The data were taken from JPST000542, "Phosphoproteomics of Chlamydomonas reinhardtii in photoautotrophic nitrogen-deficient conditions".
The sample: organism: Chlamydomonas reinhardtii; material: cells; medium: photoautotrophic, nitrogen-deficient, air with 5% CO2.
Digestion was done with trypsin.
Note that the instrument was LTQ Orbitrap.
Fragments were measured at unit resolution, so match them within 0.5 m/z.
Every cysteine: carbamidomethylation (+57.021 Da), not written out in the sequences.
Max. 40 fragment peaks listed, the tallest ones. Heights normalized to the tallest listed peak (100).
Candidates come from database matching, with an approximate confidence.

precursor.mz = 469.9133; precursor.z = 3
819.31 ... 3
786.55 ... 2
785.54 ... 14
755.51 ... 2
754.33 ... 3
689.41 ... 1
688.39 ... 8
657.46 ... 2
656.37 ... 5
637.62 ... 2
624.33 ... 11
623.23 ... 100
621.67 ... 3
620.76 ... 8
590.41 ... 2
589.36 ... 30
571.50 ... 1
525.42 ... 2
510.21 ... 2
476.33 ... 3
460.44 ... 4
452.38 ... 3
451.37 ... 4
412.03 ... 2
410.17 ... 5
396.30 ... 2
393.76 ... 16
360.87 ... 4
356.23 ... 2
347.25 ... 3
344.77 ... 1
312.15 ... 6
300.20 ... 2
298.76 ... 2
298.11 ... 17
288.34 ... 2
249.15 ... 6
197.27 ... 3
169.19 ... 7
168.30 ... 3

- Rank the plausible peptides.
  RAS(ph)DIPVLETVK 99%

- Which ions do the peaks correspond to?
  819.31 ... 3 b7
786.55 ... 2 y7 M+1
785.54 ... 14 y7
755.51 ... 2 none
754.33 ... 3 none
689.41 ... 1 y6 M+1
688.39 ... 8 y6
657.46 ... 2 none
656.37 ... 5 none
637.62 ... 2 none
624.33 ... 11 b5 M+1
623.23 ... 100 b5
621.67 ... 3 none
620.76 ... 8 none
590.41 ... 2 y5 M+1
589.36 ... 30 y5
571.50 ... 1 none
525.42 ... 2 none
510.21 ... 2 b4
476.33 ... 3 y4
460.44 ... 4 none
452.38 ... 3 none
451.37 ... 4 none
412.03 ... 2 none
410.17 ... 5 b7(2+)
396.30 ... 2 none
393.76 ... 16 none
360.87 ... 4 b6(2+)
356.23 ... 2 none
347.25 ... 3 y3
344.77 ... 1 none
312.15 ... 6 none
300.20 ... 2 none
298.76 ... 2 none
298.11 ... 17 none
288.34 ... 2 none
249.15 ... 6 none
197.27 ... 3 none
169.19 ... 7 none
168.30 ... 3 none

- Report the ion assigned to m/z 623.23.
  m/z 623.23, ion b5, the first 5 residues (RASDI), charge 1+.

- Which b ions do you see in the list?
  b4, b5, b6 and b7.

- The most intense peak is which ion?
  The peak at m/z 623.23 comes from b5, that is, the first 5 residues (RASDI), charge 1+.

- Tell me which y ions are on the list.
  y3, y4, y5, y6 and y7.